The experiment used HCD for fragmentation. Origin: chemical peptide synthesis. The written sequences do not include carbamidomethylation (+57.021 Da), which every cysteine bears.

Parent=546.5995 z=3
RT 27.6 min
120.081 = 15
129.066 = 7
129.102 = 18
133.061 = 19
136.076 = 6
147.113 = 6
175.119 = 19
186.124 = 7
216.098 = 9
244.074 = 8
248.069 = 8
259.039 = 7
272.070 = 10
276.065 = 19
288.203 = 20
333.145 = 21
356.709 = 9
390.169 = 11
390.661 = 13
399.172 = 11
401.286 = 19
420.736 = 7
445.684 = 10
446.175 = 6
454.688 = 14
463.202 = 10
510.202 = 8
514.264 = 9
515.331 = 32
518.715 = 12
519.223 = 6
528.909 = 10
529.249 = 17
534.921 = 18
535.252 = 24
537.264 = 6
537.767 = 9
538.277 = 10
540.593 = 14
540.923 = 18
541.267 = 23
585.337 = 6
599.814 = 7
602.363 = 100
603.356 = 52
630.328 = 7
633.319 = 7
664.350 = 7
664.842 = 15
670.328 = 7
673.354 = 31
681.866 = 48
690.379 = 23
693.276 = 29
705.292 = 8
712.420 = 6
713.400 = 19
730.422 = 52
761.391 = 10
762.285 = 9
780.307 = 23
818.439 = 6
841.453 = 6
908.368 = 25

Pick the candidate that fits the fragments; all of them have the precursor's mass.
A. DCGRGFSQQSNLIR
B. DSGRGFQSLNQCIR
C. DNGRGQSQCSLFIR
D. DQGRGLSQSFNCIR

DCGRGFSQQSNLIR (A). Matching the b and y ions to the spectrum gives 14 for A, 2 for B, 2 for C and 2 for D.

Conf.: 0.99
Interpreted peaks: 120.081 = immonium F; 175.119 = y1; 216.098 = internal SQ; 248.069 = a2; 276.065 = b2; 288.203 = y2; 356.709 = y6-H2O(2+); 390.661 = b7(2+); 401.286 = y3; 420.736 = y7-H2O(2+); 445.684 = b8-H2O(2+); 446.175 = b8-NH3(2+); 454.688 = b8(2+); 510.202 = b9-NH3(2+); 515.331 = y4; 518.715 = b9(2+); 538.277 = y9-NH3(2+); 540.593 = parent-H2O(3+); 540.923 = parent-NH3(3+); 585.337 = y5-NH3; 602.363 = y5; 673.354 = y12-NH3(2+); 681.866 = y12(2+); 693.276 = b6; 713.400 = y6-NH3; 730.422 = y6; 780.307 = b7; 841.453 = y7-NH3; 908.368 = b8